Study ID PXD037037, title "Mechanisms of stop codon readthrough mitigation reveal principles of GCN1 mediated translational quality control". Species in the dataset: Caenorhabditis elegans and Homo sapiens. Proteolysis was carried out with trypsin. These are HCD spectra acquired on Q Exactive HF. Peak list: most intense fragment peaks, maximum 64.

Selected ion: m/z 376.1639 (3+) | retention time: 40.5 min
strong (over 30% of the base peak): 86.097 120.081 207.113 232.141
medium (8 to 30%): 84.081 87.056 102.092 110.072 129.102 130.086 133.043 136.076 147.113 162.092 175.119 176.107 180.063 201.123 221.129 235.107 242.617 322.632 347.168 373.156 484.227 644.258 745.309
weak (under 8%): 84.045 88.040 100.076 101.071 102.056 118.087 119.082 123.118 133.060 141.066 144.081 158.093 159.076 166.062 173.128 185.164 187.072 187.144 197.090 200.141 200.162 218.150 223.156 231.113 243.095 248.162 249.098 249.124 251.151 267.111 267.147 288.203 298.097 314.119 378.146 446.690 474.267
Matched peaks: 175.119 -> y1 +R, 232.141 -> y2 +G, 347.168 -> y3 +D, 484.227 -> y4 +H, 242.617 -> y4++, 644.258 -> y5 +C[Carbamidomethyl], 322.632 -> y5++, 745.309 -> y6 +T, 373.156 -> y6++, 446.690 -> y7++ +F, 235.107 -> b2 +SF, 158.093 -> y1-NH3, 314.119 -> y5-NH3++, 207.113 -> a2, 221.129 -> int FT-CO, 231.113 -> int FT-H2O, 249.124 -> int FT, 298.097 -> int C[Carbamidomethyl]H, 88.040 -> imm D, 110.072 -> imm H, 120.081 -> imm F, 133.043 -> imm C(cam)
Best match: SFFTC[Carbamidomethyl]HDGR (secure)
Mods: carbamidomethylation on C5
Calculated monoisotopic mass: 1125.4662 Da
Precursor mass error: +3.3 ppm
Bond coverage: 7 of 8
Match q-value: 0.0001
Protein's organism: Caenorhabditis elegans